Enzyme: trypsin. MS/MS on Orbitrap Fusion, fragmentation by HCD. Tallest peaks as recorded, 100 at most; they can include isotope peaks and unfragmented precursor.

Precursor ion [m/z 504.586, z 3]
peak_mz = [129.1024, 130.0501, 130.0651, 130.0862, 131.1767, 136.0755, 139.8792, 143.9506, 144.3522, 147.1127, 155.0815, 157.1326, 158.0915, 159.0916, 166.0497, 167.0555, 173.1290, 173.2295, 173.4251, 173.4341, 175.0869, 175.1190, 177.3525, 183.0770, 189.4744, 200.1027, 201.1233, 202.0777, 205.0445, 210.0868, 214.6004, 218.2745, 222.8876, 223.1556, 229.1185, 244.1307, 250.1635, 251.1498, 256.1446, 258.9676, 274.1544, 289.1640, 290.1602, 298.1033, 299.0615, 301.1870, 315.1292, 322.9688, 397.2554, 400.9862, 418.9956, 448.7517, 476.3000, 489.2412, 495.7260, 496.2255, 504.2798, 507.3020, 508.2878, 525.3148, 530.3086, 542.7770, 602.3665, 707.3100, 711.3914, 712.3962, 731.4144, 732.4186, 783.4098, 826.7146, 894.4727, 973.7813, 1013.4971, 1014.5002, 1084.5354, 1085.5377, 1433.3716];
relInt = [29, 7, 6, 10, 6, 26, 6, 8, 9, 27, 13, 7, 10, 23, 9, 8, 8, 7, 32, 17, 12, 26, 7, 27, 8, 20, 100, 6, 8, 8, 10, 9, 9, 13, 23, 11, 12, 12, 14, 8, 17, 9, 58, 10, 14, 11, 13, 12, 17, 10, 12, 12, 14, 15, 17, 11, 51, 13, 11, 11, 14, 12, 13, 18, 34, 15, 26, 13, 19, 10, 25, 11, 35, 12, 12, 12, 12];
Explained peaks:
147.1127: y(1)
397.2554: y(3)
525.3148: y(4)
711.3914: y(5)
1013.4971: y(8)
1084.5354: y(9)
200.1027: b(2)
315.1292: b(3)
129.1024: y(1)-H2O
130.0862: y(1)-NH3
507.3020: y(4)-H2O
508.2878: y(4)-NH3
183.0770: b(2)-NH3
298.1033: b(3)-NH3
159.0916: immonium W
712.3962: y(5) isotope
1014.5002: y(8) isotope
1085.5377: y(9) isotope
Suggested sequence: AQDLAGNMWQHLK [firm, 99%]
Formula: C66H102N20O19S
Theoretical neutral mass: 1510.7351 Da
Cleavages seen: 8 of 12
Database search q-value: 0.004